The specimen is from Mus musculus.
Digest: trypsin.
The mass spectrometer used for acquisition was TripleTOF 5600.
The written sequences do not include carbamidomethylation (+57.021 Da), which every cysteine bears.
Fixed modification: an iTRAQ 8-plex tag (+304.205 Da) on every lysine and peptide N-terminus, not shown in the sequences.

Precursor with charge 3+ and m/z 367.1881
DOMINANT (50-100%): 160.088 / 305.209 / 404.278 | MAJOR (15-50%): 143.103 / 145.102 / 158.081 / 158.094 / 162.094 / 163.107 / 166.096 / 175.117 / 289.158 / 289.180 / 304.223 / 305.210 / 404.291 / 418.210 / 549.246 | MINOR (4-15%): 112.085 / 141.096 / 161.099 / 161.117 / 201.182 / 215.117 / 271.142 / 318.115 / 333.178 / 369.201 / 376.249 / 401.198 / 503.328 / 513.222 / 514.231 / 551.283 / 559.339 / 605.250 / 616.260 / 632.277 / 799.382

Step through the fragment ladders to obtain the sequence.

The uncharged mass of the precursor at m/z 367.1881 (3+) is 1098.542 Da.

Stepping through the y ions from the C-terminus, beginning from water plus a proton (19.018):
y1 175.117: +156.099 = R
y? 289.158: +114.041 = maybe N, or G + G
y? 418.210: +129.052 = E
y? 549.246: +131.036 = M
The gap from the last y ion to the whole peptide (MH+) is 550.30, which corresponds to maybe M(+15.99) + V, after taking off the terminal +304.21; order not shown

The steps fix (550.30 Da)ME(114.041 Da)R, where a mass stands for residues that they leave open.

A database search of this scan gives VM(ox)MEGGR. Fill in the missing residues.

(itraq8)-VM(ox) accounts for the 550.30 gap (calc. 550.309).
GG accounts for the 114.041 gap (calc. 114.043).
Its calculated mass is 1098.547 Da, and the precursor gives 1098.542.

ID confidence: highly likely, 85%
Close rivals: VMM(ox)EGGR (less likely, 15%)
Peak assignments (first sequence): Imm-R-NH3 (112.085), y1-NH3 (158.094), y1 (175.117), y2-NH3 (215.117), y3 (289.158), intact tag (305.210), b1 (404.278), y4 (418.210), y5 (549.246), y6-CH4SO (632.277)